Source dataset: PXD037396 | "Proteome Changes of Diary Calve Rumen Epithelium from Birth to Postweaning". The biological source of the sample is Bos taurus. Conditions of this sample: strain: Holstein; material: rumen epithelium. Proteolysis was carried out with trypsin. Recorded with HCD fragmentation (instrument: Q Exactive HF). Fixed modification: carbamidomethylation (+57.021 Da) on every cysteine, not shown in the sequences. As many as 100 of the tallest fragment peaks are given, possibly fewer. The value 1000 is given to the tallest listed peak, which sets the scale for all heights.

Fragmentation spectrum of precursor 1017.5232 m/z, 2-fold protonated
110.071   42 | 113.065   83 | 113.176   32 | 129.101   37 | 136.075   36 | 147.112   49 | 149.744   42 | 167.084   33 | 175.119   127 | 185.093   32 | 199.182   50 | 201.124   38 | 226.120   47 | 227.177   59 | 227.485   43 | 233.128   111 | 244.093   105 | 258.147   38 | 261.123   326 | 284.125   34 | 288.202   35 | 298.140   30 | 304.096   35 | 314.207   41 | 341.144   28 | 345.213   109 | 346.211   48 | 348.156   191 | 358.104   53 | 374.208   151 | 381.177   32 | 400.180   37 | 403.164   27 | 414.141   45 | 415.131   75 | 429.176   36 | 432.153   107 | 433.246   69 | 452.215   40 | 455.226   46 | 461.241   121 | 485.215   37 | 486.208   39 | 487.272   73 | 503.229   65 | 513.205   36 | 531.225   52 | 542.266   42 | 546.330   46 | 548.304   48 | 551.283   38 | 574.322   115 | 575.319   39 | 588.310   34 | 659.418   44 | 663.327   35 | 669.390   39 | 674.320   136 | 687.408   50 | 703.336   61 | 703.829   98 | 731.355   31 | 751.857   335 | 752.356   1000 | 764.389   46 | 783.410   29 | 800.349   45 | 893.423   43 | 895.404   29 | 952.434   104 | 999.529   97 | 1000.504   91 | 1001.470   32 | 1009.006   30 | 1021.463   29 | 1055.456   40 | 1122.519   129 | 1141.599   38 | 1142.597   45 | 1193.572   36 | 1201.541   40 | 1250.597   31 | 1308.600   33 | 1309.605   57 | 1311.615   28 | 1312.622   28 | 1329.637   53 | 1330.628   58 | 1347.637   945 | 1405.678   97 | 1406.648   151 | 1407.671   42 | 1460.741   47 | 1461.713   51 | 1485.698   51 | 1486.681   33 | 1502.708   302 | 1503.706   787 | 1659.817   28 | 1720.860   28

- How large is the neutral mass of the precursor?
  Using (m/z − 1.00728) × 2, the mass is 2033.032 Da.

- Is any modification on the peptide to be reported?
  No, none.

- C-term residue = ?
  K, that is, lysine.

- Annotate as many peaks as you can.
  129.101 -> y1-H2O | 136.075 -> Imm-Y | 147.112 -> y1 | 199.182 -> a2 | 227.177 -> b2 | 258.147 -> y2-NH3 | 314.207 -> b3 | 348.156 -> internal SPY | 374.208 -> internal PYI | 455.226 -> internal PQTQ | 461.241 -> internal LSPY | 546.330 -> a5 | 548.304 -> y5 | 574.322 -> b5 | 663.327 -> y6 | 669.390 -> b6-H2O | 674.320 -> y12++ | 687.408 -> b6 | 764.389 -> y7 | 893.423 -> y8 | 1009.006 -> prec-NH3++ | 1021.463 -> y9 | 1122.519 -> y10 | 1250.597 -> y11 | 1329.637 -> y12-H2O | 1330.628 -> y12-NH3 | 1347.637 -> y12 | 1460.741 -> y13 | 1720.860 -> y15

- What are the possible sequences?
  LLSPYIPQTQETDSSVQK, high
Likely also present: QDMGVPPGEAVGCFTPQSR (2+), giving 175.119 -> y1 | 244.093 -> b2 | 432.153 -> b4 | 531.225 -> b5 | 588.310 -> y5 | 895.404 -> y7 | 952.434 -> y8 | 1308.600 -> y12 | 1502.708 -> y14